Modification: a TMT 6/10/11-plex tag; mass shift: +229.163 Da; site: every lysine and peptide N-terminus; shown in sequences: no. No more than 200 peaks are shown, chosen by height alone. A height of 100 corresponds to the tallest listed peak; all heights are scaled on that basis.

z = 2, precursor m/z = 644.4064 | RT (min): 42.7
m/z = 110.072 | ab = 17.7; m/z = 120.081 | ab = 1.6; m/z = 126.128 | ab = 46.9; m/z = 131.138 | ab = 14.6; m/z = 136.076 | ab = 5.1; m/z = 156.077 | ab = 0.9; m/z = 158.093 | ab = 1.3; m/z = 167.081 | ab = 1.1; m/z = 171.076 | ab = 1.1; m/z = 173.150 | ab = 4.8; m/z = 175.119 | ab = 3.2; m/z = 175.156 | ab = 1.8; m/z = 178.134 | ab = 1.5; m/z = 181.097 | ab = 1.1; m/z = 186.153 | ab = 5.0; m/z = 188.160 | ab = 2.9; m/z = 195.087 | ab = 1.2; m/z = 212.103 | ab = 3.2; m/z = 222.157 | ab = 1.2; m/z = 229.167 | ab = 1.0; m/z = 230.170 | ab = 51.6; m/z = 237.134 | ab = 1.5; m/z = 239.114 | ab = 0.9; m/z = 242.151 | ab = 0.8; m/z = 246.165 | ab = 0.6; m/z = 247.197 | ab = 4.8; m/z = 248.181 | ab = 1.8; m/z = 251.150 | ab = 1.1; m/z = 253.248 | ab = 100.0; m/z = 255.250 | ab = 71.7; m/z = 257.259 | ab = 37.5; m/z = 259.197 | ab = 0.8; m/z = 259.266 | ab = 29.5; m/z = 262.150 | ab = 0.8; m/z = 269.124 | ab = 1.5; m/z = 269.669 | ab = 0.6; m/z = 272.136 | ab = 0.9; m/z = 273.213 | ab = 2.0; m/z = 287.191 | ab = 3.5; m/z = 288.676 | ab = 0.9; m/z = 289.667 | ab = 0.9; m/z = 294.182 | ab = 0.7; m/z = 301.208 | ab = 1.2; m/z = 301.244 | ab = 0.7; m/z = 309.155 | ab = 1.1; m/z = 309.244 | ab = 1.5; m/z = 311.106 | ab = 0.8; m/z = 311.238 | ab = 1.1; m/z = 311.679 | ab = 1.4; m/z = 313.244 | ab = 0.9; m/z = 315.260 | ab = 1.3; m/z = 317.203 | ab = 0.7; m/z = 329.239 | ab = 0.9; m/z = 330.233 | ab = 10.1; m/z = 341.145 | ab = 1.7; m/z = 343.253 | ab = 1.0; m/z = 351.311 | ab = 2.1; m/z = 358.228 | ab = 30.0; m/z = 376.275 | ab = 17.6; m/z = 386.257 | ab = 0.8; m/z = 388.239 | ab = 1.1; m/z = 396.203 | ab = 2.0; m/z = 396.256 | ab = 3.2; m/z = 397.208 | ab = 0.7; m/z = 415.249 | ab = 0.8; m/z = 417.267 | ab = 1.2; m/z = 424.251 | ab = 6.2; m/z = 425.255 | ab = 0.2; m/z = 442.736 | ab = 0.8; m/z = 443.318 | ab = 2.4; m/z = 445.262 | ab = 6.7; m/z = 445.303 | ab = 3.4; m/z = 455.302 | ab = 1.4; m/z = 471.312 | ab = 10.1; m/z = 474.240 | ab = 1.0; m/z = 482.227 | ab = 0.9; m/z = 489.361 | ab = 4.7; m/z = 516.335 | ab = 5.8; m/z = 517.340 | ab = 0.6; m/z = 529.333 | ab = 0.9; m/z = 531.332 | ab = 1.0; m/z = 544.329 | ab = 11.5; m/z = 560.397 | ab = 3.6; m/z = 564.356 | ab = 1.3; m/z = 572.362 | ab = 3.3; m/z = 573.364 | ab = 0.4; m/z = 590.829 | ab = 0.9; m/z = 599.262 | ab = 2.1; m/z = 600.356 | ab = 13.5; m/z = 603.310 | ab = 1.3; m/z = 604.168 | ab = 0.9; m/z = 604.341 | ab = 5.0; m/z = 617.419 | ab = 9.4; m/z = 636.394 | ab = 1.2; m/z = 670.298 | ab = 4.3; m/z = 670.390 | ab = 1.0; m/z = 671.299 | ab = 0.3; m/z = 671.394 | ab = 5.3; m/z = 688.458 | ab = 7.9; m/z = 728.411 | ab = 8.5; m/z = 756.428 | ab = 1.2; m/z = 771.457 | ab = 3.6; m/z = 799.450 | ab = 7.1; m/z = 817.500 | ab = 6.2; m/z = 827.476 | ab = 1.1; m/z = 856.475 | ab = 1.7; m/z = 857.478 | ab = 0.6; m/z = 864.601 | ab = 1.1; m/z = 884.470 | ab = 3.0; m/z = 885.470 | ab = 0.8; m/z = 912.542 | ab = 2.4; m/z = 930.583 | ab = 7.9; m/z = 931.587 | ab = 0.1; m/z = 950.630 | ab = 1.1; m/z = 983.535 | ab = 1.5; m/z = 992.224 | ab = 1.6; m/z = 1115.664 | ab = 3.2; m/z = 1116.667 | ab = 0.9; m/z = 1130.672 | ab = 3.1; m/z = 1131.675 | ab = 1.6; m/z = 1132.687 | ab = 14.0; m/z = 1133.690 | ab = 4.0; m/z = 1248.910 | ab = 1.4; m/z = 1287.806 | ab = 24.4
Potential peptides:
- QIEAGALK 0.99
Modified residues: only the fixed ones
Formula: C52[13C]8H104N12[15N]2O16
Precursor mass error: +1.4 ppm
Backbone bonds with an ion: 7 of 7
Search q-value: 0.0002
Order not shown by the fragments: none
Ions assigned: 230.170 is intact tag, 126.128 is reporter, 358.228 is b1, 1287.806 is p, 376.275 is y1, 131.138 is reporter, 600.356 is b3, 330.233 is a1, 471.312 is b2, 617.419 is y4, 728.411 is b5, 688.458 is y5, 930.583 is y7, 799.450 is b6, 817.500 is y6, 671.394 is b4, 489.361 is y2, 771.457 is a6, 560.397 is y3, 572.362 is a3, 912.542 is b7, 443.318 is a2, 242.151 is internal-GAL, 573.364 is a3 iso1, 931.587 is y7 iso1

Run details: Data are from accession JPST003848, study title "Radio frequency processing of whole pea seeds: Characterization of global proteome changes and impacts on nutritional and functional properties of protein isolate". In terms of species, the sample is from Lathyrus oleraceus subsp. oleraceus. The sample: material: seed protein isolate. For digestion, trypsin was used. For these measurements the instrument was Q Exactive.